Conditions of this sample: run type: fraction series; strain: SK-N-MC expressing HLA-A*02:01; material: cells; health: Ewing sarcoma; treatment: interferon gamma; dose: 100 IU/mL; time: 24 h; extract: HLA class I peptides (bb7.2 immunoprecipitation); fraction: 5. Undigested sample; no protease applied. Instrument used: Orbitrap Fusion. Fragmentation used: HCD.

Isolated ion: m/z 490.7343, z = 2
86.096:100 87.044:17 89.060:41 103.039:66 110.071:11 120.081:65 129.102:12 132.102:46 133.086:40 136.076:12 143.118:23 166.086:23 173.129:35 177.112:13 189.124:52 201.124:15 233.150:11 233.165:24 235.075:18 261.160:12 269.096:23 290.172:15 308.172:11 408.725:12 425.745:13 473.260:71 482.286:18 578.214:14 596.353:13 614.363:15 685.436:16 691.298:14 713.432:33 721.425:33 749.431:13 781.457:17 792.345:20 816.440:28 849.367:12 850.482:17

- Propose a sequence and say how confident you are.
  1. SM[Oxidation]VEDITGL (confidence 99%)

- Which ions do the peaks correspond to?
  - y1, 132.102
- y2, 189.124
- y3, 290.172
- b2, 235.075
- b5, 578.214
- b6, 691.298
- b7, 792.345
- b8, 849.367
- Imm-L/I, 86.096

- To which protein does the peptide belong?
  Desmoplakin (DSP, P15924), residues 2792 to 2800.

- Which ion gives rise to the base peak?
  The ion at m/z 86.096 is Imm-L/I, corresponding to the immonium ion of leucine or isoleucine.